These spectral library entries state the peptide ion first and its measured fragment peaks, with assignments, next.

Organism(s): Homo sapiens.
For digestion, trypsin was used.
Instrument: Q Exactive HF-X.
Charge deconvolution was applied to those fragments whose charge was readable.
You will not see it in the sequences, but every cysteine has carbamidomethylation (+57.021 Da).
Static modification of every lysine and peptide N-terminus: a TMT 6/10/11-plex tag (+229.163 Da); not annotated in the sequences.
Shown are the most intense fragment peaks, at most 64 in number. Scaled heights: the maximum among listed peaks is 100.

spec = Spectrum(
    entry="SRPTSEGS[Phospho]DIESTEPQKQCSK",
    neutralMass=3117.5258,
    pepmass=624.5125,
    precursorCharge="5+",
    m_z=[101.071, 102.055, 110.072, 115.087, 125.071, 153.066, 171.077, 181.061, 199.072, 226.119, 230.171, 254.114, 282.109, 300.120, 313.245, 330.271, 463.309, 473.305, 583.379, 711.437, 751.400, 887.481, 944.503, 1013.525, 1030.548, 1056.567, 1082.544, 1100.556, 1108.658, 1110.541, 1128.552, 1146.565, 1176.644, 1178.653, 1187.848, 1195.630, 1213.641, 1219.692, 1226.529, 1236.717, 1241.636, 1298.730, 1311.619, 1316.744, 1333.770, 1339.613, 1342.685, 1370.679, 1439.702, 1444.802, 1457.710, 1462.813, 1468.656, 1502.085, 1522.739, 1537.678, 1540.749, 1563.862, 1620.714, 1650.893, 1872.157, 2299.288, 2397.387, 2495.553],
    y=[2, 18, 3, 3, 2, 3, 5, 4, 3, 5, 23, 2, 3, 3, 2, 2, 9, 2, 7, 4, 4, 5, 2, 7, 3, 7, 2, 3, 15, 3, 96, 5, 11, 2, 2, 5, 23, 4, 14, 7, 20, 4, 7, 5, 100, 8, 4, 21, 8, 4, 4, 4, 6, 6, 8, 3, 6, 3, 2, 6, 4, 5, 3, 3],
    annotation=["imm Q", "imm E", "", "", "", "", "", "", "", "PQ internal", "whole tag", "", "", "", "", "", "y2", "b2", "PQK internal", "PQKQ internal", "y4", "b6", "b7", "b8-H3PO4", "", "", "", "", "y5", "", "b9-H3PO4", "", "", "", "", "", "", "y6-NH3", "b9", "y6", "b10-H3PO4", "", "a10", "y7-NH3", "y7", "b10", "", "b11-H3PO4", "", "y8-H2O", "b12-H3PO4", "y8", "b11", "", "", "b12-H2O", "", "y9", "", "y10", "", "", "", ""]
)
Match probability: 98%